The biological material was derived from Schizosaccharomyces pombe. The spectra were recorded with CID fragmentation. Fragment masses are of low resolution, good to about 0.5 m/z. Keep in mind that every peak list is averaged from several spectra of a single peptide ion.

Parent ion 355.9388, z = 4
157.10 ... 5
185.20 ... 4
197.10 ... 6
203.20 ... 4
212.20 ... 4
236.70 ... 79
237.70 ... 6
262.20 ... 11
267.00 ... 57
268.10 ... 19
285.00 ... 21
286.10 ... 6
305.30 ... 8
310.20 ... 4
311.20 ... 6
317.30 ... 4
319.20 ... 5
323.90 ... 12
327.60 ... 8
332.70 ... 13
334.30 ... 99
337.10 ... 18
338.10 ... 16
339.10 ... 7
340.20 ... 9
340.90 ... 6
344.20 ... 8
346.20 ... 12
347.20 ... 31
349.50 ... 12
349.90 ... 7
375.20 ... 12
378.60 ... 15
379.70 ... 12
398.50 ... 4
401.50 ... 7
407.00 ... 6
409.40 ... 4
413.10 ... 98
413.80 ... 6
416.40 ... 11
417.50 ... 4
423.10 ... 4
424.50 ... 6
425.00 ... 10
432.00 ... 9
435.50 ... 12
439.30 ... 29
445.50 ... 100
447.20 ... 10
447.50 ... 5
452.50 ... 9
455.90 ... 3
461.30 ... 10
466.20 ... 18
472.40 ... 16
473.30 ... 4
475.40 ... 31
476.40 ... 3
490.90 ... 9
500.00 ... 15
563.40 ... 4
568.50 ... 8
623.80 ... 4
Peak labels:
262.20: y2 +SR
375.20: y3 +L
472.40: y4 +P
236.70: y4^2
378.60: y6^2 +FH
435.50: y7^2 +L
500.00: y8^2 +E
568.50: y9^2 +H
413.10: y10^3 +T
445.50: y11^3 +P
185.20: b2 +SP
423.10: b4 +TH
475.40: b8^2
473.30: y4 isotope
Likeliest peptide: SPTHELFHPLSR
How sure: secure
Could also be: -
PTMs: none | Elemental formula: C64H97N19O18 | Theoretical neutral mass: 1419.7259 Da | Intensity explained: 41% | Cleavages seen: 9 of 11 | Species: Schizosaccharomyces pombe | Residues the ladder does not order: F7-H8, S11-R12